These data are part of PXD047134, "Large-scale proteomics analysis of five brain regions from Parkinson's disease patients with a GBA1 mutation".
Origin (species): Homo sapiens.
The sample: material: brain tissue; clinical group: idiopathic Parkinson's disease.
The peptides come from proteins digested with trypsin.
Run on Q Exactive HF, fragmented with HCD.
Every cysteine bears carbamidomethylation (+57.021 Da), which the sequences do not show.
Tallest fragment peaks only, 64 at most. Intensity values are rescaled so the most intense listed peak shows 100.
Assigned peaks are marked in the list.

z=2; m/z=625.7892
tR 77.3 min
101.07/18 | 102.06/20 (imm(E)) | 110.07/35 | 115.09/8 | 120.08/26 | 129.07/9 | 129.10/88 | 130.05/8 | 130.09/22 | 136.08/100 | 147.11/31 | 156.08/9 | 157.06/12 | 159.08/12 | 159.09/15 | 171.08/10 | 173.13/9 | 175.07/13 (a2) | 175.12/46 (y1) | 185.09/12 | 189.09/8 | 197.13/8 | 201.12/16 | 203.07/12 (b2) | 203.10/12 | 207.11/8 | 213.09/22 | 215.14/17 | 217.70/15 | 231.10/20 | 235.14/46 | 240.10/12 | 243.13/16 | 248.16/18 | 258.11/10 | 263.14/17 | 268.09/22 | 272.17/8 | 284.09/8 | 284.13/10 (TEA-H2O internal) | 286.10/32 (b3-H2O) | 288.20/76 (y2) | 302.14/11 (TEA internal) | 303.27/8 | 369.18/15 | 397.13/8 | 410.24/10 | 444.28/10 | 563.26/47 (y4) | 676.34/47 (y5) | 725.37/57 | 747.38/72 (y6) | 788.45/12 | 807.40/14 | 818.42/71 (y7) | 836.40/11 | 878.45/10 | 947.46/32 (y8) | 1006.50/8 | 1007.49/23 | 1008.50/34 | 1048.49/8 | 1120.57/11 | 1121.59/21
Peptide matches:
1) DSTEAAICDIR	confident, 99%
PTMs: only the fixed ones | Calculated monoisotopic mass: 1249.5609 Da | Mass error: +2.4 ppm | Bonds covered: 8 of 10 | Source protein: Multivesicular body subunit 12B (MVB12B, Q9H7P6) | Location: 154-164 | Species: Homo sapiens | Neutral mass: 1249.564 Da